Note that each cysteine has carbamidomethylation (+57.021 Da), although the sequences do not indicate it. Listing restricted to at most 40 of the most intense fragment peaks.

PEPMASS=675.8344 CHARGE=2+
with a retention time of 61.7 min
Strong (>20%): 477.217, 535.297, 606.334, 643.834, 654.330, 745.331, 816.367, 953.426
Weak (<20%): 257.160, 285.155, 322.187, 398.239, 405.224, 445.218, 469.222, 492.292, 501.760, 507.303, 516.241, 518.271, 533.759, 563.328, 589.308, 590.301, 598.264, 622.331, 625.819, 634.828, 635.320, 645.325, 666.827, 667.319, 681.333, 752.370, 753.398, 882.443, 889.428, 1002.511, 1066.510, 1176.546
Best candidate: [+43.0058]-GAILHAFEM[+15.9949]FR
Conf.: moderate
Interpreted peaks:
257.160  a3
285.155  b3
322.187  y2
398.239  b4
405.224  y3-CH4SO
445.218  y7-CH4SO²⁺
469.222  y3
477.217  y7²⁺
501.760  y8-CH4SO²⁺
507.303  a5
533.759  y8²⁺
535.297  b5
590.301  y9²⁺
598.264  y4
606.334  b6
625.819  y10²⁺
643.834  precursor-CH4SO²⁺
666.827  precursor-H2O²⁺
667.319  precursor-NH3²⁺
681.333  y5-CH4SO
745.331  y5
752.370  y6-CH4SO
753.398  b7
816.367  y6
882.443  b8
889.428  y7-CH4SO
953.426  y7
1002.511  y8-CH4SO
1066.510  y8
1176.546  b10

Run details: The specimen is from Mus musculus. Experimental condition: genotype: humanized sickle cell disease (Townes); material: urinary exosomes. Proteins were digested with trypsin. The instrument in this experiment was LTQ Orbitrap; ions were fragmented by CID.